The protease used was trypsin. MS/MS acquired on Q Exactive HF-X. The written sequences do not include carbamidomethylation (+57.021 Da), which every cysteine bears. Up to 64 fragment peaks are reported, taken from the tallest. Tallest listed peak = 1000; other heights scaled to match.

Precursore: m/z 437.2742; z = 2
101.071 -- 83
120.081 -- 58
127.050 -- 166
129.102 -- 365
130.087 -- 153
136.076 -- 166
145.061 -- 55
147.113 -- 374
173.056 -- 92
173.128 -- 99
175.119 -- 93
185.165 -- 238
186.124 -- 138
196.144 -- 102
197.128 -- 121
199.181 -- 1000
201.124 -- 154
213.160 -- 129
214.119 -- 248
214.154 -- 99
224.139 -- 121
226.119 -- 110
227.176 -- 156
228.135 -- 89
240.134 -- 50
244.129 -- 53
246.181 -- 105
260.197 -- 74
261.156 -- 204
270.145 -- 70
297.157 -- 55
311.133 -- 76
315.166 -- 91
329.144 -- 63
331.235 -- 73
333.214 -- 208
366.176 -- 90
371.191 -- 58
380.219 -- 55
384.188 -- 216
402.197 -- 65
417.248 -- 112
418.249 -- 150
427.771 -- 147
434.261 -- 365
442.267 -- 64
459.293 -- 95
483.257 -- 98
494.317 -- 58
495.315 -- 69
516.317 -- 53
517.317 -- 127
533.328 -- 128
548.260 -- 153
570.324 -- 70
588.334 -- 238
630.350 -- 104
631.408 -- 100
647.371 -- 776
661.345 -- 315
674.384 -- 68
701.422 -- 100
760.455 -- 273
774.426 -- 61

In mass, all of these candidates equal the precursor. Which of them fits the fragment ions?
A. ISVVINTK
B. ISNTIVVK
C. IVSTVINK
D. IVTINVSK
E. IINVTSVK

Option E. Counting the matched b and y ions gives 3 for A, 5 for B, 4 for C, 4 for D and 8 for E.

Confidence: almost certain
Interpreted peaks:
y1-H2O 129.102
y1-NH3 130.087
y1 147.113
a2 199.181
b2 227.176
y2 246.181
NVT-H2O internal 297.157
NVT internal 315.166
y3 333.214
NVTS internal 402.197
y4 434.261
y5 533.328
y6-NH3 630.350
y6 647.371
y7 760.455